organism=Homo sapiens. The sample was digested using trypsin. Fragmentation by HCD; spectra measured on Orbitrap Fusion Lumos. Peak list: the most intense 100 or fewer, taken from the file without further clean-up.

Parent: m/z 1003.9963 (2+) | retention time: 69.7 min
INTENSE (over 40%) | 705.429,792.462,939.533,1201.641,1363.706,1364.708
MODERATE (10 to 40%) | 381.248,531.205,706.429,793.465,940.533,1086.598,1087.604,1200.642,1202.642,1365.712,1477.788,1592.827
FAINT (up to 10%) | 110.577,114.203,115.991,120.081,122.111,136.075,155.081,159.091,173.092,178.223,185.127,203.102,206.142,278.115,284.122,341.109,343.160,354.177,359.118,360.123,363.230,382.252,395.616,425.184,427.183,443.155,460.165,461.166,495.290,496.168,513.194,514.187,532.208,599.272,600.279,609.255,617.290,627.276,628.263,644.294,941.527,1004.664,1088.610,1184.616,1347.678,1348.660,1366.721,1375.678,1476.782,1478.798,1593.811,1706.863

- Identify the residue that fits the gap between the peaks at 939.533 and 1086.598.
  A difference of 147.065 is observed; it matches phenylalanine (F), residue mass 147.068.

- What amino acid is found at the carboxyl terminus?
  R (arginine).

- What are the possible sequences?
  ATENDIYNFFSPLNPVR[Label:13C(6)15N(4)]
Estimated probability: 99%

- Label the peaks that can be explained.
  120.081 -> imm(F), 136.075 -> imm(Y), 155.081 -> b2-H2O, 173.092 -> b2, 185.127 -> y1, 278.115 -> internal YN, 284.122 -> b3-H2O, 341.109 -> internal END-H2O, 343.160 -> internal NDI, 359.118 -> internal END, 360.123 -> internal END M+1, 381.248 -> y3, 382.252 -> y3 M+1, 425.184 -> internal YNF, 460.165 -> internal TEND, 461.166 -> internal TEND M+1, 495.290 -> y4, 513.194 -> b5-H2O, 531.205 -> b5, 532.208 -> b5 M+1, 644.294 -> b6, 705.429 -> y6, 706.429 -> y6 M+1, 792.462 -> y7, 793.465 -> y7 M+1, 939.533 -> y8, 940.533 -> y8 M+1, 1086.598 -> y9, 1200.642 -> y10, 1201.641 -> y10 M+1, 1202.642 -> y10 M+2, 1363.706 -> y11, 1476.782 -> y12

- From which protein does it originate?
  Heterogeneous nuclear ribonucleoprotein H (HNRNPH1, P31943), residues 300 to 316; the same sequence is also encoded elsewhere (other genes: 1).

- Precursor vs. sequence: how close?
  m/z calculated: 1003.9959. Resulting error: +0.4 ppm.